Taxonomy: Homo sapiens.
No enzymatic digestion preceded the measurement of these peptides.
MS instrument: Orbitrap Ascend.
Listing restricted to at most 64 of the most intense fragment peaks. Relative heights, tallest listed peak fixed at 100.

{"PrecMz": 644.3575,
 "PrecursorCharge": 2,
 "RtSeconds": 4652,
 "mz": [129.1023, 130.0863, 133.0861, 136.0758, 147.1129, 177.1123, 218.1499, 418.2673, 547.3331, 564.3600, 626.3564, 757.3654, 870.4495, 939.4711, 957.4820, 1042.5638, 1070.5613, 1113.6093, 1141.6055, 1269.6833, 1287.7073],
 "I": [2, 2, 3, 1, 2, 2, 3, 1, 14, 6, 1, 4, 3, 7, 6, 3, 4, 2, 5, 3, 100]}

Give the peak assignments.
129.1023 (y1-18) | 130.0863 (y1-17) | 147.1129 (y1) | 218.1499 (y2) | 418.2673 (y4) | 757.3654 (b6) | 870.4495 (b7) | 939.4711 (b8-18) | 957.4820 (b8) | 1070.5613 (b9) | 1113.6093 (a10) | 1141.6055 (b10) | 1287.7073 (precursor)

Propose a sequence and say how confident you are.
RVEEGWLSLAK
Confidence in the match: 0.99

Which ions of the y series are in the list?
y1, y2 and y4.

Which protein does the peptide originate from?
Vacuolar ATPase assembly protein VMA22 (VMA22, Q96NT0), residues 34 to 44.

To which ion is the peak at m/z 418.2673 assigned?
The identity of the m/z 418.2673 peak is y4: the last 4 residues (SLAK), charge 1+.